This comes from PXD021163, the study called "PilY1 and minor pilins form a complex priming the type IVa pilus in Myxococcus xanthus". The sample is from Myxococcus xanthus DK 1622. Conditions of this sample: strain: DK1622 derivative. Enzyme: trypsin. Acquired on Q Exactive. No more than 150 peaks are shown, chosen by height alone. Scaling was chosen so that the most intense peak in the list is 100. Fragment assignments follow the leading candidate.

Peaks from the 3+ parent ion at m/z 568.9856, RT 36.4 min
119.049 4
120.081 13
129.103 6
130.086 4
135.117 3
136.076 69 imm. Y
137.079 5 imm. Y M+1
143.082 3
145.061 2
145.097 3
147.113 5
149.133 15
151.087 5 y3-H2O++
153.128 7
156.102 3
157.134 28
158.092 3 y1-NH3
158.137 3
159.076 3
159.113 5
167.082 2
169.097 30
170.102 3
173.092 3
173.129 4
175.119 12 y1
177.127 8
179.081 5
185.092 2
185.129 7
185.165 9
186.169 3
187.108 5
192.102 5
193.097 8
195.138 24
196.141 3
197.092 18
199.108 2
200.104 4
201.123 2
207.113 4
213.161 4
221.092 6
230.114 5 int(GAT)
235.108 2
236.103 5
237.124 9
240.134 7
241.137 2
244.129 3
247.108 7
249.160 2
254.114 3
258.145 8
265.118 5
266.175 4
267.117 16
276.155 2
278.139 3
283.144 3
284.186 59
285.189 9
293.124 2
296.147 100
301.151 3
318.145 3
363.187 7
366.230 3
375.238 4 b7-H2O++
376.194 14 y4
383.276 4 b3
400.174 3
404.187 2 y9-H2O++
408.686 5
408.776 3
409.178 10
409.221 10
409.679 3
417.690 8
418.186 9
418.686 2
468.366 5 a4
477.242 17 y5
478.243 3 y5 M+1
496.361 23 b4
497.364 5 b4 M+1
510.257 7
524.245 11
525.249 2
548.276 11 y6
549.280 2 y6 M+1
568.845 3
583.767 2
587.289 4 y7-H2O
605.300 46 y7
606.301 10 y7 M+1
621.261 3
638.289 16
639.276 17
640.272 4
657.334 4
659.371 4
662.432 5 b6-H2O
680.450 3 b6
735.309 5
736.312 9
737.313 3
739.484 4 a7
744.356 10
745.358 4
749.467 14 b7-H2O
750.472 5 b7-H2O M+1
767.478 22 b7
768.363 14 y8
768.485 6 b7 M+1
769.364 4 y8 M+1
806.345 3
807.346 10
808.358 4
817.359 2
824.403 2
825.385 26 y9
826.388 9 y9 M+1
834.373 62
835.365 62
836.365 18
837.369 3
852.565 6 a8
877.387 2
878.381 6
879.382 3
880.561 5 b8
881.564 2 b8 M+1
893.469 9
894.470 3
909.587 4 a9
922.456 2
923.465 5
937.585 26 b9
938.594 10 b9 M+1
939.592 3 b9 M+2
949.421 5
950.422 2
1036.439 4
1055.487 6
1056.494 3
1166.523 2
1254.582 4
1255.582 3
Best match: RLIIPSSLGYGATGSGR
Chance of being right: 0.99
PTMs: none; Precursor error: +1.8 ppm; Backbone bonds with an ion: 11 of 16; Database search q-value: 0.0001; Observed mass: 1703.935 Da
Probable second peptide in the scan: VSAAAGDC[Carbamidomethyl]EVR/2 at m/z 567.76, with b2 (187.108) | b3 (258.145) | y6 (735.309) | y7 (806.345) | y8 (877.387)